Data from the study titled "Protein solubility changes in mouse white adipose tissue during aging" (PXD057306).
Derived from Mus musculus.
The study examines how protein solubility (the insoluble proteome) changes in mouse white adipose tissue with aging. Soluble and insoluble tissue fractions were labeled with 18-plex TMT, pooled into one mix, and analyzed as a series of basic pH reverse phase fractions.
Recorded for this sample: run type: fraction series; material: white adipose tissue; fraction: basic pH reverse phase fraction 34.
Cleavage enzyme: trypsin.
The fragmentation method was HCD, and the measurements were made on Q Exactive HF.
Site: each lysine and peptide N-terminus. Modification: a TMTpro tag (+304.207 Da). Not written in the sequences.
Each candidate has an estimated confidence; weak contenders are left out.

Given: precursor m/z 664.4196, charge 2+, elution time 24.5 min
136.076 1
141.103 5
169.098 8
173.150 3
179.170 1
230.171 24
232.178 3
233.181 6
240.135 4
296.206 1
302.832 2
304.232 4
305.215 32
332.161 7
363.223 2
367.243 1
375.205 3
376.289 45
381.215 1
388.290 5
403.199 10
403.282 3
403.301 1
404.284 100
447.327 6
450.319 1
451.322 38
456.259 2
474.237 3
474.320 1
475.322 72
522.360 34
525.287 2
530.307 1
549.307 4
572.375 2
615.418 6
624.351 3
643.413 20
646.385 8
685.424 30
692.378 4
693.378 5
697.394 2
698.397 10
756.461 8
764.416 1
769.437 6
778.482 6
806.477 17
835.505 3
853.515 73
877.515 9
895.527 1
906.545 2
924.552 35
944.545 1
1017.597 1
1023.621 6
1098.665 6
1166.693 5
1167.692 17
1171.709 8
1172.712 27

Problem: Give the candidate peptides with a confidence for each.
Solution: VAPAYAK
Match probability: 99%

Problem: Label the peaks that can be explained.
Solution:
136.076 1 immonium Y
141.103 5 internal AP-CO
169.098 8 internal AP
173.150 3 ?
179.170 1 ?
230.171 24 ?
232.178 3 ?
233.181 6 ?
240.135 4 internal APA
296.206 1 ?
302.832 2 ?
304.232 4 ?
305.215 32 intact tag
332.161 7 internal PAY
363.223 2 ?
367.243 1 ?
375.205 3 ?
376.289 45 a_1
381.215 1 ?
388.290 5 ?
403.199 10 internal APAY
403.282 3 ?
403.301 1 ?
404.284 100 b_1
447.327 6 a_2
450.319 1 ?
451.322 38 y_1
456.259 2 ?
474.237 3 ?
474.320 1 ?
475.322 72 b_2
522.360 34 y_2
525.287 2 ?
530.307 1 ?
549.307 4 ?
572.375 2 b_3
615.418 6 a_4
624.351 3 ?
643.413 20 b_4
646.385 8 ?
685.424 30 y_3
692.378 4 ?
693.378 5 ?
697.394 2 ?
698.397 10 ?
756.461 8 y_4
764.416 1 ?
769.437 6 ?
778.482 6 a_5
806.477 17 b_5
835.505 3 ?
853.515 73 y_5
877.515 9 b_6
895.527 1 ?
906.545 2 ?
924.552 35 y_6
944.545 1 ?
1017.597 1 ?
1023.621 6 ?
1098.665 6 ?
1166.693 5 ?
1167.692 17 ?
1171.709 8 ?
1172.712 27 ?